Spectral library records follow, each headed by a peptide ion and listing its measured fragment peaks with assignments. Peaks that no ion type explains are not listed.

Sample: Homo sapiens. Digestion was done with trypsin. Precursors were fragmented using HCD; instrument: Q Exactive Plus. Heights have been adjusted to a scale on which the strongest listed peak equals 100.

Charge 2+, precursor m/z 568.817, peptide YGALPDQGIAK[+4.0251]
133.128 17 y1-H2O
136.076 70 imm. Y
221.093 86 b2
292.129 79 b3
366.716 12 y7++
520.339 17 y5
732.419 100 y7
973.563 20 y10
Posterior probability: 0.99

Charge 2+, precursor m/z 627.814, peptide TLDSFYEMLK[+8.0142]
136.076 6 imm. Y
137.116 6 y1-H2O
155.127 11 y1
187.144 100 a2
197.128 2 b2-H2O
201.123 2 internal LD-CO
203.066 1 internal DS
215.139 14 b2
229.119 3 internal LD
250.200 2 y2-H2O
268.211 10 y2
293.113 5 internal YE
330.166 4 b3
332.122 3 internal DSF-H2O
350.134 4 internal DSF
398.174 2 internal SFY
399.189 2 b4-H2O
399.250 7 y3
424.157 3 internal YEM
440.179 2 internal FYE
513.200 3 internal DSFY
527.216 2 internal SFYE
528.296 5 y4
691.354 6 y5
838.420 4 y6
925.458 9 y7
1022.490 2 y8-H2O
1040.486 29 y8
Posterior probability: 0.99

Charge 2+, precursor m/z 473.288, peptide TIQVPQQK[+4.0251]
101.071 19 imm. Q
133.127 2 y1-H2O
151.138 2 y1
187.144 100 a2
197.129 2 b2-H2O
198.124 1 internal PQ-CO
200.140 7 internal QV-CO
215.139 15 b2
226.119 9 internal PQ
228.134 4 internal QV
242.150 3 internal IQ
252.658 5 y4++
261.187 3 y2-H2O
262.170 6 y2-NH3
279.196 8 y2
325.186 2 b3-H2O
343.198 9 b3
354.177 10 internal PQQ
389.246 2 y3-H2O
390.231 3 y3-NH3
407.256 2 y3
453.247 2 internal QVPQ
487.281 4 y4-NH3
504.308 62 y4
603.377 11 y5
714.410 15 y6-NH3
731.437 12 y6
Posterior probability: 0.99

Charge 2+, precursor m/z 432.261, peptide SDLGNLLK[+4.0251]
133.127 14 y1-H2O
134.112 14 y1-NH3
151.138 28 y1
175.071 72 a2
203.066 67 b2
246.182 12 y4++
264.222 32 y2
285.156 69 internal LGN
377.307 9 y3
398.241 24 internal LGNL
491.350 10 y4
548.371 100 y5
661.455 84 y6
776.481 22 y7
Posterior probability: 0.99

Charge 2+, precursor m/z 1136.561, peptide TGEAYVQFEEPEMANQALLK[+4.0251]
159.077 15 b2
201.087 16 internal EA
228.134 12 internal VQ
235.108 12 internal AY
235.144 6 internal YV-CO
258.108 19 internal GEA
263.140 6 internal YV
264.222 8 y2
270.108 5 b3-H2O
288.119 34 b3
334.178 7 internal AYV
341.145 13 b4-H2O
359.156 49 b4
377.308 6 y3
391.199 9 internal YVQ
405.178 6 internal QFE
406.163 19 internal FEE
421.171 6 internal GEAY
448.343 11 y4
494.225 23 a5
504.208 27 b5-H2O
522.220 42 b5
534.220 6 internal QFEE
543.226 5 internal PEMAN
576.402 8 y5
593.295 11 a6
603.277 13 b6-H2O
621.289 23 b6
671.283 8 internal PEMANQ
690.445 17 y6
731.339 7 b7-H2O
749.352 10 b7
761.484 15 y7
892.528 13 y8
896.412 7 b8
1101.586 7 y10-NH3
1118.618 100 y10
1229.644 6 y11-H2O
1247.664 32 y11
1376.707 38 y12
1523.775 47 y13
1634.813 32 y14-NH3
1651.835 31 y14
1750.914 21 y15
Posterior probability: 0.99

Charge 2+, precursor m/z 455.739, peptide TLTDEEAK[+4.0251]
102.055 3 imm. E
133.128 7 y1-H2O
151.138 6 y1
187.144 100 a2
215.139 14 b2
217.082 4 internal TD
222.175 10 y2
259.092 3 internal EE
333.205 3 y3-H2O
346.126 3 internal TDE
351.220 4 y3
475.168 4 internal TDEE
480.260 8 y4
595.289 8 y5
696.336 56 y6
809.423 3 y7
Posterior probability: 0.99